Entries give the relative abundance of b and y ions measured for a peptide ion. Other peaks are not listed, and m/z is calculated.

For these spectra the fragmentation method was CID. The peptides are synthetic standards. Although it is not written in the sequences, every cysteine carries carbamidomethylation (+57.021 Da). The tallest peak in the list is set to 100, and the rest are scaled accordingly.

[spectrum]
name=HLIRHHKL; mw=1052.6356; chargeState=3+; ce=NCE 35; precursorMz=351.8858
# Mass|Intensity|label
345.7115|100.0|y5++
461.7777|66.6|b7++

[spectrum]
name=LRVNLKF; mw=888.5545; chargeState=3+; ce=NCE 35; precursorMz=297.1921
# Mass|Intensity|label
388.7425|100.0|y6++
310.6920|55.9|y5++
407.2653|55.9|y3
270.1924|47.1|b2
242.1555|35.3|b4++
166.0863|20.6|y1
369.2609|20.6|b3
483.3038|17.7|b4
135.5999|14.7|b2++
204.1363|8.8|y3++
261.1577|8.8|y4++
362.7451|8.8|b6++
521.3082|8.8|y4
185.1341|5.9|b3++

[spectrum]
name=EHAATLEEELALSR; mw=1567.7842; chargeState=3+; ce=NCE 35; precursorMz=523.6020
# Mass|Intensity|label
597.7855|100.0|b11++
562.2669|96.0|b10++
446.2722|78.0|y4
654.3275|69.0|b12++
375.2350|65.0|y3
505.7249|51.0|b9++
697.8436|35.0|b13++
262.1510|32.0|y2
623.3148|26.0|b6
559.3562|24.0|y5
688.3988|14.0|y6
376.6823|12.0|b7++
1010.4425|12.0|b9
441.2036|10.0|b8++
752.3574|8.0|b7
409.1830|7.0|b4
175.1190|6.0|y1
817.4414|5.0|y7
280.1818|4.0|y5++
473.7456|4.0|y8++
881.4000|4.0|b8
344.7030|3.0|y6++
510.2307|3.0|b5
616.3301|3.0|y11++
720.3781|2.0|y13++
312.1610|1.0|b6++
580.8115|1.0|y10++

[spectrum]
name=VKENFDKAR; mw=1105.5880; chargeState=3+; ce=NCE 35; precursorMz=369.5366
# Mass|Intensity|label
504.2671|100.0|y8++
440.2196|96.0|y7++
431.2269|80.0|b7++
246.1561|9.0|y2
374.2510|9.0|y3
375.6983|8.0|y6++
489.2780|6.0|y4
228.1707|4.0|b2
318.6768|4.0|y5++
175.1190|3.0|y1
179.1103|3.0|b3++
187.6292|3.0|y3++
357.2133|2.0|b3
636.3464|2.0|y5
733.3515|2.0|b6
245.1426|1.0|y4++
466.7455|1.0|b8++
471.2562|1.0|b4
750.3893|1.0|y6